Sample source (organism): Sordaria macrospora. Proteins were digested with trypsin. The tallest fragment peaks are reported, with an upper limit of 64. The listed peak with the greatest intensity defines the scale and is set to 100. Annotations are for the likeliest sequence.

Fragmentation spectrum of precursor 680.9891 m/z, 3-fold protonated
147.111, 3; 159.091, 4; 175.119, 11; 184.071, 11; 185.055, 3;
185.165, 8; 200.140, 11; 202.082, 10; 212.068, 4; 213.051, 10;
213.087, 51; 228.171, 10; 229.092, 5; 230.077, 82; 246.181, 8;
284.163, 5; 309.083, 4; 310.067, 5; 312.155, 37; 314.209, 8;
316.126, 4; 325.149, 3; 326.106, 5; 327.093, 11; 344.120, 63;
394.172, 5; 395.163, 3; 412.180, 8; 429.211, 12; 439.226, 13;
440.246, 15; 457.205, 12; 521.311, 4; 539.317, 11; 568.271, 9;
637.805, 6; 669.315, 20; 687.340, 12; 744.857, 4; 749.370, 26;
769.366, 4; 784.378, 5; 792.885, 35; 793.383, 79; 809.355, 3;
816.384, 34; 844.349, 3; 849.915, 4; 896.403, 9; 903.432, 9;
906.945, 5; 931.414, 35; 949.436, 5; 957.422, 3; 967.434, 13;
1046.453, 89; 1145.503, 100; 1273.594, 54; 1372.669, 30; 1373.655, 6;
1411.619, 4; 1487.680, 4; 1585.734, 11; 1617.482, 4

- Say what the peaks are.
  - 175.119: y1 +R
- 439.226: y3 +TY
- 568.271: y4 +E
- 669.315: y5 +T
- 816.384: y6 +F
- 931.414: y7 +D
- 1046.453: y8 +D
- 1145.503: y9 +V
- 1273.594: y10 +K
- 1372.669: y11 +V
- 1487.680: y12 +D
- 792.885: y13(2+) +P
- 230.077: b2 +ND
- 344.120: b3 +N
- 457.205: b4 +I
- 784.378: y13-NH3(2+)
- 212.068: b2-H2O
- 213.051: b2-NH3
- 326.106: b3-H2O
- 327.093: b3-NH3
- 202.082: a2
- 316.126: a3
- 429.211: a4
- 213.087: PD internal
- 228.171: VK internal
- 312.155: PDV internal
- 440.246: PDVK internal
- 539.317: PDVKV internal

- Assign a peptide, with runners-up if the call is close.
  NDNIPDVKVDDFTETYR, 0.99